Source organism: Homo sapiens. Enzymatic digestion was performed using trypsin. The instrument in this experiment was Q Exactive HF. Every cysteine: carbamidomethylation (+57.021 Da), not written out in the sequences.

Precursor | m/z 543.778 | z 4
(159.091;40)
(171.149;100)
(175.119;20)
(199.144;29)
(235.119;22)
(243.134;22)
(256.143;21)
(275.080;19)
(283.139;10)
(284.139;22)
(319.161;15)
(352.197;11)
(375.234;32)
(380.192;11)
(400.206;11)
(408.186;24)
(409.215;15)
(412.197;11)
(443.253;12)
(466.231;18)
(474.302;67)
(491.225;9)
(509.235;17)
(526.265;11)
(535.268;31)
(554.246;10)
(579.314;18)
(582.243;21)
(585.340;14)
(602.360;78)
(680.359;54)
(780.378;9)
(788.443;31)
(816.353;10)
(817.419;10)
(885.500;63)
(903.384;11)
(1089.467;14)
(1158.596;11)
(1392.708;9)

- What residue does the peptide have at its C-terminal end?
  Arginine, R.

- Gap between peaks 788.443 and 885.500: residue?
  Peak-to-peak difference 97.057; matches proline (P), residue mass 97.053.

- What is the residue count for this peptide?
  19 residues long.

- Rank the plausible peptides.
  {"VVGGCVAHPHSWPWQVSLR": "99%"}

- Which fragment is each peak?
  y1 at 175.119, y3 at 375.234, y4 at 474.302, y5 at 602.360, y6 at 788.443, y7 at 885.500, y7++ at 443.253, y9 at 1158.596, y11 at 1392.708, b2 at 199.144, b8 at 780.378, y5-NH3 at 585.340, a2 at 171.149, internal HP at 235.119, internal WP-CO at 256.143, internal GGC at 275.080, internal WP at 284.139, internal PWQ at 412.197, imm W at 159.091

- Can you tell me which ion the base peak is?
  That peak, m/z 171.149, is a2: the first 2 residues (VV), charge 1+, minus CO.

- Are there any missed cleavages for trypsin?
  Zero missed sites.